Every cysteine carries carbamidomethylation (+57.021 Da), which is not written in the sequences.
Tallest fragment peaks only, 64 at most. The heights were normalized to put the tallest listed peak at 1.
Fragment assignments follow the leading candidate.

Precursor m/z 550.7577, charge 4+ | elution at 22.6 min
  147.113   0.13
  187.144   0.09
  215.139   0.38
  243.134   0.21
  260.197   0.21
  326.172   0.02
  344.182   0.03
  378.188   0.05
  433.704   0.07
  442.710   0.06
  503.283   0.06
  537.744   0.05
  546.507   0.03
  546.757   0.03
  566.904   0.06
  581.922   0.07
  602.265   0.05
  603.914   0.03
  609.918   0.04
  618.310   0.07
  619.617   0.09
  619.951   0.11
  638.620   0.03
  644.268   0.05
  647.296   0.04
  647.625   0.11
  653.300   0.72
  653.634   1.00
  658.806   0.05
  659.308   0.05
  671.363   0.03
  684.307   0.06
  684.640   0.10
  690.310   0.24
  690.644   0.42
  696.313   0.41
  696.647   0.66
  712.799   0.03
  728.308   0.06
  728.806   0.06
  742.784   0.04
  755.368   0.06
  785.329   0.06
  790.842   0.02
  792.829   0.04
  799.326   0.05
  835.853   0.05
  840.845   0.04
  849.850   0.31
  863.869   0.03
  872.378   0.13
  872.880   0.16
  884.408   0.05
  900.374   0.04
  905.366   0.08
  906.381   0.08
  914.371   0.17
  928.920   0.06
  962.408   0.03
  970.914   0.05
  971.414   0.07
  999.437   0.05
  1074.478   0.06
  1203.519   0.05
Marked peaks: y1 +K = 147.113 | y2 +I = 260.197 | y4 +NE = 503.283 | y5 +D = 618.310 | y6 +H = 755.368 | y6^2+ = 378.188 | y7 +E = 884.408 | y7^2+ = 442.710 | y8 +D = 999.437 | y10^2+ +CQ = 644.268 | y11^2+ +H = 712.799 | y12^2+ +R = 790.842 | y13^2+ +Y = 872.378 | y13^3+ = 581.922 | y14^2+ +L = 928.920 | y14^3+ = 619.617 | y15^3+ +T = 653.300 | y16^3+ +E = 696.313 | b2 +IE = 243.134 | b3 +T = 344.182 | b10^2+ = 658.806 | b15^2+ = 970.914 | y7-18^2+ = 433.704 | y13-17^2+ = 863.869 | b3-18 = 326.172 | b15-17^2+ = 962.408 | a2 = 215.139 | precursor-17^4+ = 546.507 | precursor-17^4+ isotope = 546.757 | y14^3+ isotope = 619.951 | y15^3+ isotope = 653.634 | b10^2+ isotope = 659.308 | y16^3+ isotope = 696.647 | y13^2+ isotope = 872.880 | b15^2+ isotope = 971.414
Leading candidate: IETLYRHCQDEHDNEIK
Estimated confidence: confident, 99%
Modified residues: only the fixed ones
Molecular formula: C92H142N28O33S
Intensity explained: 68%
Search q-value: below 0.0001
Protein: E3 SUMO-protein ligase ZNF451 (ZNF451, Q9Y4E5)
Precursor neutral mass: 2199.002 Da
Residues whose order the peaks leave open: C8-Q9, N14-E15

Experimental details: Species in the dataset: Homo sapiens and Mus musculus. Sample details: genotype: JMJD5 catalytically dead mutant. For digestion, trypsin was used. The measurements used Orbitrap Fusion Lumos as the mass spectrometer and HCD for fragmentation.